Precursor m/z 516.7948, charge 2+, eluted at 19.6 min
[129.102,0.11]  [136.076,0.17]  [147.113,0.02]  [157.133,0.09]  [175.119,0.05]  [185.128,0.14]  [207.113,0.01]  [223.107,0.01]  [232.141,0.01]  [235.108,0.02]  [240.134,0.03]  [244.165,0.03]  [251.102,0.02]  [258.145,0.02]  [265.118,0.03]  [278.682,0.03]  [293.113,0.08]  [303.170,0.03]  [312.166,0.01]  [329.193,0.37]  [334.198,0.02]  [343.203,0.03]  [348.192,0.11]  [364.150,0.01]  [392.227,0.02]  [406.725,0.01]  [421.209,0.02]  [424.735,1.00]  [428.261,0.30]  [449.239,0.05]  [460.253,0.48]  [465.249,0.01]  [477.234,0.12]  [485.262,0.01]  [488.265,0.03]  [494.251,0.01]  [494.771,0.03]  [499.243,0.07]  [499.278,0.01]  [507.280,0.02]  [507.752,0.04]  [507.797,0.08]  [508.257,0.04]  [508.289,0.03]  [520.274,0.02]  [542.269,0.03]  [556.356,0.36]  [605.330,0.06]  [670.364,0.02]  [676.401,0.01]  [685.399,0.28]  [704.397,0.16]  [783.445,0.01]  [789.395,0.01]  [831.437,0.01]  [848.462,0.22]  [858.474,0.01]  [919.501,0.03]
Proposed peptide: LAYEKVPGR
How sure: 0.99
Could also be: none close
PTMs: none
Formula: C47H77N13O13
Precursor mass error: -1.3 ppm
Measured neutral mass: 1031.575 Da
Order not shown by the fragments: none
Assignments:
m/z 136.08: imm(Y)
m/z 157.13: a2
m/z 175.12: y1
m/z 185.13: b2
m/z 207.11: internal AY-CO
m/z 232.14: y2
m/z 235.11: internal AY
m/z 240.13: internal EK-H2O
m/z 258.15: internal EK
m/z 265.12: internal YE-CO
m/z 278.68: y5(2+)
m/z 293.11: internal YE
m/z 303.17: b5(2+)
m/z 312.17: y3-NH3
m/z 329.19: y3
m/z 334.20: y6-H2O(2+)
m/z 343.20: y6(2+)
m/z 348.19: b3
m/z 364.15: internal AYE
m/z 392.23: b7-H2O(2+)
m/z 421.21: internal YEK
m/z 424.74: y7(2+)
m/z 428.26: y4
m/z 449.24: a4
m/z 460.25: y8(2+)
m/z 477.23: b4
m/z 520.27: internal YEKV
m/z 556.36: y5
m/z 605.33: b5
m/z 676.40: a6
m/z 685.40: y6
m/z 704.40: b6
m/z 783.45: b7-H2O
m/z 831.44: y7-NH3
m/z 848.46: y7
m/z 858.47: b8
m/z 919.50: y8

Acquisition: The sample: run type: standard. The technique used to fragment the peptides was HCD. Origin: chemical peptide synthesis.